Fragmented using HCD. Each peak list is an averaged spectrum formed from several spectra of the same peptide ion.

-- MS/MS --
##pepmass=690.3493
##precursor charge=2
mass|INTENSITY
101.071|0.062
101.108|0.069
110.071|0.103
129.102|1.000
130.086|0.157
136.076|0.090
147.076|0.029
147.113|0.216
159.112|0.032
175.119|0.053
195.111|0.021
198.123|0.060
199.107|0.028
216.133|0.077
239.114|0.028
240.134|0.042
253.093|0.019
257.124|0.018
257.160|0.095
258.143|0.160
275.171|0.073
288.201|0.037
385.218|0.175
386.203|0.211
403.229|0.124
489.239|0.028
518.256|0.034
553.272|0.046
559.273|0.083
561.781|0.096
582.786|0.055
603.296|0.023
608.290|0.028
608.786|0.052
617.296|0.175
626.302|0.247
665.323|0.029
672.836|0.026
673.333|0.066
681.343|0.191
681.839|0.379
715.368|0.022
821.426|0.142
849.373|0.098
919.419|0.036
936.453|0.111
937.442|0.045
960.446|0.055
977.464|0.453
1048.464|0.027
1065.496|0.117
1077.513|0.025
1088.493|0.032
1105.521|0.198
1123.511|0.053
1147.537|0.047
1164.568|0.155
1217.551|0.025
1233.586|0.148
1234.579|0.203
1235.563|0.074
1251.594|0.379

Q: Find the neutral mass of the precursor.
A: (m/z − 1.00728) × 2 = 1378.684 Da.

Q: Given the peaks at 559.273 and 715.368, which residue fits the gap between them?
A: Between the peaks lies a gap of 156.095, matching arginine (R), for which the residue mass is 156.101.

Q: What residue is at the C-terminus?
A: K, lysine.

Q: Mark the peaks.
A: y_1 147.113 | y_2 275.171 | y_3 403.229 | y_4 518.256 | y_5 665.323 | y_6 821.426 | y_7 936.453 | y_8 1065.496 | y_9 1164.568 | y_9 2+ 582.786 | y_10 1251.594 | y_10 2+ 626.302 | b_2 216.133 | b_5 559.273 | b_6 715.368 | b_8 977.464 | b_8 2+ 489.239 | b_9 1105.521 | b_9 2+ 553.272 | b_10 1233.586 | b_10 2+ 617.296 | y_1-H2O 129.102 | y_1-NH3 130.086 | y_2-H2O 257.160 | y_2-NH3 258.143 | y_3-H2O 385.218 | y_3-NH3 386.203 | y_7-NH3 919.419 | y_8-NH3 1048.464 | y_9-NH3 1147.537 | y_10-NH3 1234.579 | b_2-H2O 198.123 | b_2-NH3 199.107 | b_8-NH3 960.446 | b_9-NH3 1088.493 | b_10-H2O 2+ 608.290 | b_10-NH3 2+ 608.786 | a_1 101.108 | parent-H2O 2+ 681.343 | parent-NH3 2+ 681.839 | internal-QQ 257.124 | Q immonium 101.071 | y_7 13C 937.442 | y_10-NH3 13C 1235.563

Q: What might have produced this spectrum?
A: KSVEDRFDQQK
Chance of being right: 99%

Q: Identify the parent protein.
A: Desmoplakin (DSP, P15924), residues 1126 to 1136.

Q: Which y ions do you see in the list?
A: y1, y2, y3, y4, y5, y6, y7, y8, y9 and y10.